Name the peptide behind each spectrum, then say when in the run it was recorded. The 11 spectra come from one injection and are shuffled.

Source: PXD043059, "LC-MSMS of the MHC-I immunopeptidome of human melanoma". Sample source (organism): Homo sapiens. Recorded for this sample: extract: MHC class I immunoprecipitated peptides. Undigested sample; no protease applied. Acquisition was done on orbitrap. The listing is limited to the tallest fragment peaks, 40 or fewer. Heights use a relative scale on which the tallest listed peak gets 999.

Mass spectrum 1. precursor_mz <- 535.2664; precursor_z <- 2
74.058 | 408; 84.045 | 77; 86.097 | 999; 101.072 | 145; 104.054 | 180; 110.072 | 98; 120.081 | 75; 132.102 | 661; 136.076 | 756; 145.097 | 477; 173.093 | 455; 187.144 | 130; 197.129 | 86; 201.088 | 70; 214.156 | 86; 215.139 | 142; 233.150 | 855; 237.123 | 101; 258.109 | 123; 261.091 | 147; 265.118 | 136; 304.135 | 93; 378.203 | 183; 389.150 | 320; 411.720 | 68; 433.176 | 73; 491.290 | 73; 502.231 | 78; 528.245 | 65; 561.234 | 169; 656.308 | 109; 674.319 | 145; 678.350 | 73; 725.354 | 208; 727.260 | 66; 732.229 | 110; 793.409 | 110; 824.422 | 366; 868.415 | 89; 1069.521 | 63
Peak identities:
132.102,y1
233.150,y2
173.093,b2
304.135,b3
433.176,b4
561.234,b5
674.319,b6
215.139,y2-H2O
378.203,y3-H2O
491.290,y4-H2O
656.308,b6-H2O
145.097,a2
1069.521,p
237.123,YT-CO internal
258.109,EQ internal
261.091,ME internal
265.118,YT internal
389.150,MEQ internal
502.231,MEQL internal
84.045,E-H2O immonium
86.097,L/I immonium
101.072,Q immonium
104.054,M immonium
136.076,Y immonium
Best match: TAMEQLYTL (prob. 99%)
RT: 82.4 min

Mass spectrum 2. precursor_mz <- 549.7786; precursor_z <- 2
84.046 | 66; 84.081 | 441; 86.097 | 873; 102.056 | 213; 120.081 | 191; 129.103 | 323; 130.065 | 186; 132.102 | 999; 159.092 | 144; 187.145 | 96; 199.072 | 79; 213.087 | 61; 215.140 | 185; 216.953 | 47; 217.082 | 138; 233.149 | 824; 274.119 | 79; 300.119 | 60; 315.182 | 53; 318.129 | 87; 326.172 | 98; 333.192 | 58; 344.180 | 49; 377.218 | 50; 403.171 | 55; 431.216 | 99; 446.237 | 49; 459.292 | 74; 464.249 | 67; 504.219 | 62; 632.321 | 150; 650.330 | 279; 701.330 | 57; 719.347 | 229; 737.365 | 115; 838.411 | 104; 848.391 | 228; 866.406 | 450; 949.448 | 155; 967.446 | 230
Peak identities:
132.102,y1
233.149,y2
377.218,b3
464.249,b4
650.330,b5
737.365,b6
866.406,b7
967.446,b8
215.140,y2-H2O
344.180,y3-H2O
431.216,y4-H2O
446.237,b4-H2O
632.321,b5-H2O
719.347,b6-H2O
848.391,b7-H2O
949.448,b8-H2O
838.411,a7
199.072,SE-H2O internal
217.082,SE internal
274.119,SW internal
300.119,SET-H2O internal
318.129,SET internal
84.046,E-H2O immonium
84.081,K-NH3 immonium
86.097,L/I immonium
102.056,E immonium
120.081,F immonium
159.092,W immonium
Best match: KTFSWSETL (prob. 99%)
RT: 71.4 min

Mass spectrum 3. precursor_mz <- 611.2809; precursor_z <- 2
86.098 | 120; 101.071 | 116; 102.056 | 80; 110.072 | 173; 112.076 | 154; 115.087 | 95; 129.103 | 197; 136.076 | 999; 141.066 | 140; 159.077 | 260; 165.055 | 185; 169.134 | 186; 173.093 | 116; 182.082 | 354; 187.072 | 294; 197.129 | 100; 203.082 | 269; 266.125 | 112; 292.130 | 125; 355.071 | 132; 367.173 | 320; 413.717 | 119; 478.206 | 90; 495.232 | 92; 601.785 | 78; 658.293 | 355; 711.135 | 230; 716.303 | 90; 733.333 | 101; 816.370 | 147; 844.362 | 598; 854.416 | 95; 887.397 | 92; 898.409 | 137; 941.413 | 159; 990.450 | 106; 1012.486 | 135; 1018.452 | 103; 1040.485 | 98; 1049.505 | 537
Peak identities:
182.082,y1
187.072,b2
716.303,b6
844.362,b7
941.413,b8
1040.485,b9
854.416,y7-H2O
159.077,a2
816.370,a7
1012.486,a9
169.134,PV-CO internal
197.129,PV internal
266.125,HQ internal
292.130,YQ internal
367.173,QTH internal
495.232,QTHQ internal
101.071,Q immonium
102.056,E immonium
110.072,H immonium
136.076,Y immonium
Best match: GEYQTHQPVY (prob. 99%)
RT: 39.3 min

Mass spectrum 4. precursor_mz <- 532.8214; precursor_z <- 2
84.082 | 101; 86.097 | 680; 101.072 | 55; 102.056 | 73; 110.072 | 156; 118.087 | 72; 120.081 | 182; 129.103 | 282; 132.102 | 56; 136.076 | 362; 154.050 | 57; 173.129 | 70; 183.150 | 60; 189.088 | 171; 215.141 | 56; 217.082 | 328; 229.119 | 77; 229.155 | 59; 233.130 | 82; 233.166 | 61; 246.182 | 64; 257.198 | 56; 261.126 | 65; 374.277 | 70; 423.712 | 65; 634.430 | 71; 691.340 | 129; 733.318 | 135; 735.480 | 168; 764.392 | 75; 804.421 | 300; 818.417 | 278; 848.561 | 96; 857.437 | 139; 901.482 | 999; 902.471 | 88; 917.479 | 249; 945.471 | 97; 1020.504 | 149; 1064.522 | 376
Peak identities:
118.087,y1
246.182,y2
374.277,y3
634.430,y5
735.480,y6
848.561,y7
217.082,b2
229.155,y2-NH3
189.088,a2
84.082,K-NH3 immonium
86.097,L/I immonium
102.056,E immonium
120.081,F immonium
Best match: SEITFIKKV (prob. 99%)
RT: 54.8 min

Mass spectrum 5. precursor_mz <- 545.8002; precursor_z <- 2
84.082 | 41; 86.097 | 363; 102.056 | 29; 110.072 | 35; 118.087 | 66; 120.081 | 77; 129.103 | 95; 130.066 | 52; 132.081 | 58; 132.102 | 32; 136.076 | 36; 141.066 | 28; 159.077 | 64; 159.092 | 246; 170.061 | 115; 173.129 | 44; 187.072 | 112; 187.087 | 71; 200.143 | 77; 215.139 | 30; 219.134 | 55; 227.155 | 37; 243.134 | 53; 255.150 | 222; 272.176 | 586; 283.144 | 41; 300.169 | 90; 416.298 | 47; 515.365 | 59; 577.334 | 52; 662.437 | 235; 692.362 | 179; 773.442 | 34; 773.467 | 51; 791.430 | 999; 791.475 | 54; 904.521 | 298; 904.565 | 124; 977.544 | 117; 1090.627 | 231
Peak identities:
118.087,y1
219.134,y2
577.334,y5
692.362,y6
791.430,y7
904.521,y8
300.169,b2
272.176,a2
86.097,L/I immonium
159.092,W immonium
Best match: WIVDRTTTV (prob. 99%)
RT: 61.0 min

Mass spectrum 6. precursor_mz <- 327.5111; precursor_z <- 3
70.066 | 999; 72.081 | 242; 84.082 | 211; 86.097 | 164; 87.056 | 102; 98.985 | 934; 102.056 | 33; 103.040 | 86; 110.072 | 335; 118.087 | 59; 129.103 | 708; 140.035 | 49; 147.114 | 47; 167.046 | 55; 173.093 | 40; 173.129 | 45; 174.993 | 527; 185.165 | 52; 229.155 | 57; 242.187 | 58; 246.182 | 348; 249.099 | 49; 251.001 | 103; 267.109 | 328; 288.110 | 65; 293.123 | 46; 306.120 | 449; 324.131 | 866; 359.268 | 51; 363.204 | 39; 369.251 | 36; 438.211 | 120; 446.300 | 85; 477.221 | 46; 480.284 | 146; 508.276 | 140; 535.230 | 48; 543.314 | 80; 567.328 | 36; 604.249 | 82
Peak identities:
118.087,y1
246.182,y2
359.268,y3
446.300,y4
267.109,b2
324.131,b3
535.230,b5
229.155,y2-NH3
543.314,y5-NH3
249.099,b2-H2O
306.120,b3-H2O
604.249,b6-H2O
242.187,LK internal
70.066,P immonium
72.081,V immonium
84.082,K-NH3 immonium
86.097,L/I immonium
87.056,N immonium
102.056,E immonium
110.072,H immonium
Best match: HEGPNSLKV (prob. 99%)
RT: 33.8 min

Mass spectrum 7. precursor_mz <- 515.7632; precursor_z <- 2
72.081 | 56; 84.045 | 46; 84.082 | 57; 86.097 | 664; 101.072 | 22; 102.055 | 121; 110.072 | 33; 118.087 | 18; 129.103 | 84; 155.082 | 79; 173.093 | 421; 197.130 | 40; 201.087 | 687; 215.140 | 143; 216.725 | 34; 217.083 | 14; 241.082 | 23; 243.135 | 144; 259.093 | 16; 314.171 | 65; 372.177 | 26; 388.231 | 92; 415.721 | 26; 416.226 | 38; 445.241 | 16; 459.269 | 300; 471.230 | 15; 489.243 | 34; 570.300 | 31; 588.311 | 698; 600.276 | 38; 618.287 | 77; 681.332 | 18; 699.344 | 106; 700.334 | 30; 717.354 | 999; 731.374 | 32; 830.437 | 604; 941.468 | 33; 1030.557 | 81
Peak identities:
118.087,y1
388.231,y3
459.269,y4
588.311,y5
717.354,y6
830.437,y7
415.721,y7(2+)
201.087,b2
314.171,b3
570.300,y5-H2O
699.344,y6-H2O
941.468,y8-H2O
173.093,a2
215.140,EI-CO internal
241.082,EE-H2O internal
243.135,EI internal
259.093,EE internal
372.177,EIE internal
471.230,EANR internal
72.081,V immonium
84.045,E-H2O immonium
86.097,L/I immonium
102.055,E immonium
Best match: AEIEEANRV (prob. 99%)
RT: 36.0 min

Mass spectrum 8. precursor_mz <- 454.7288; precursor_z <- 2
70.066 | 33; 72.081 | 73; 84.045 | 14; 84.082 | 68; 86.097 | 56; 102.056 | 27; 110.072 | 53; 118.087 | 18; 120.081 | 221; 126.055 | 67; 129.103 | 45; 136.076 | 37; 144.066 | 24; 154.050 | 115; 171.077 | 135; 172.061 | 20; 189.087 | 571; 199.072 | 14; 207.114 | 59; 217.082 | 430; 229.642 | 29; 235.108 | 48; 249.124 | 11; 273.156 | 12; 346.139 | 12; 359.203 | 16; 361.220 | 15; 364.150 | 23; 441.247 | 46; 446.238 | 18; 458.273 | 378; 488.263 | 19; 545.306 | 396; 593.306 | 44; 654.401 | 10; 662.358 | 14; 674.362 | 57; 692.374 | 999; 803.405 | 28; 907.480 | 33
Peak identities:
118.087,y1
361.220,y3
458.273,y4
229.642,y4(2+)
545.306,y5
273.156,y5(2+)
692.374,y6
217.082,b2
364.150,b3
441.247,y4-NH3
674.362,y6-H2O
803.405,y7-H2O
199.072,b2-H2O
346.139,b3-H2O
189.087,a2
207.114,FS-CO internal
235.108,FS internal
488.263,FSPR internal
70.066,P immonium
72.081,V immonium
84.045,E-H2O immonium
102.056,E immonium
120.081,F immonium
Best match: SEFSPRSV (prob. 99%)
RT: 42.9 min

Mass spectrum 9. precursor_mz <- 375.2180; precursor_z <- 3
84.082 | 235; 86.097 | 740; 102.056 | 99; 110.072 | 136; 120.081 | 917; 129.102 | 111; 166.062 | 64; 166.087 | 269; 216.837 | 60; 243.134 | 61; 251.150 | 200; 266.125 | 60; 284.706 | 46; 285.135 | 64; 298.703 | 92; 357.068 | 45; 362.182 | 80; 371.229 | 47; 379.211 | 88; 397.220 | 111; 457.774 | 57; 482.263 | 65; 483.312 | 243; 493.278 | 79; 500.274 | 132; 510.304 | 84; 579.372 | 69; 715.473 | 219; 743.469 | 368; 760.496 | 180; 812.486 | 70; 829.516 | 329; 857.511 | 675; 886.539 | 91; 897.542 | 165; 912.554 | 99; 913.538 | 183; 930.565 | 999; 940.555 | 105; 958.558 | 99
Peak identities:
166.087,y1
483.312,b4
298.703,b5(2+)
743.469,b6
857.511,b7
958.558,b8
579.372,b5-NH3
940.555,b8-H2O
715.473,a6
829.516,a7
930.565,a8
86.097,L/I immonium
120.081,F immonium
Best match: RVARIFNTF (prob. 98%)
RT: 60.7 min

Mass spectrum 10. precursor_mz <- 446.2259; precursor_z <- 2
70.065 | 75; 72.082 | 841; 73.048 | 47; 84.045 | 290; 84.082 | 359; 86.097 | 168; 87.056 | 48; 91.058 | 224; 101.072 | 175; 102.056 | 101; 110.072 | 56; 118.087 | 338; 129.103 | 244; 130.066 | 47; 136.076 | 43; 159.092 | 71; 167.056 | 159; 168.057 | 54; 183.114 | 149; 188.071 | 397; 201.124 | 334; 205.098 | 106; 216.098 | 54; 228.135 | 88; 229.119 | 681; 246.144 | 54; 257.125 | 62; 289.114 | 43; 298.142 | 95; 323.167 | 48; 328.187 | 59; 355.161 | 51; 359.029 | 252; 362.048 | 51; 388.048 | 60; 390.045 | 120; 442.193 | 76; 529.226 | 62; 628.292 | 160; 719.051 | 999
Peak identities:
118.087,y1
246.144,y2
229.119,b2
328.187,b3
228.135,y2-H2O
628.292,b7-H2O
201.124,a2
72.082,V immonium
84.045,E-H2O immonium
101.072,Q immonium
102.056,E immonium
Best match: VEVSSGSQV (prob. 98%)
RT: 36.5 min

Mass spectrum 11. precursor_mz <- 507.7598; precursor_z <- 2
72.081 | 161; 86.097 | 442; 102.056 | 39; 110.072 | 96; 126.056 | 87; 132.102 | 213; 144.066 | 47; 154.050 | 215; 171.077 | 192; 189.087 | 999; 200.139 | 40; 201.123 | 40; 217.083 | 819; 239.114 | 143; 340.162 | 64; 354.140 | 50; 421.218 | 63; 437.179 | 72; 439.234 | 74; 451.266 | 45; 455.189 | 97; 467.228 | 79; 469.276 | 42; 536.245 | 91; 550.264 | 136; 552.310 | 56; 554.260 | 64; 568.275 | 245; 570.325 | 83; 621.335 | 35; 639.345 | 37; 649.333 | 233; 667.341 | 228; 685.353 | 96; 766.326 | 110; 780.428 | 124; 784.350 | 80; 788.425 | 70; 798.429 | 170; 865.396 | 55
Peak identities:
132.102,y1
469.276,y4
570.325,y5
685.353,y6
798.429,y7
217.083,b2
784.350,b7
451.266,y4-H2O
552.310,y5-H2O
667.341,y6-H2O
780.428,y7-H2O
865.396,b8-H2O
189.087,a2
201.123,TV internal
239.114,TH internal
340.162,THT internal
354.140,DTH internal
439.234,THTV internal
455.189,DTHT internal
467.228,LDTH internal
72.081,V immonium
86.097,L/I immonium
102.056,E immonium
110.072,H immonium
Best match: SELDTHTVI (prob. 95%)
RT: 54.4 min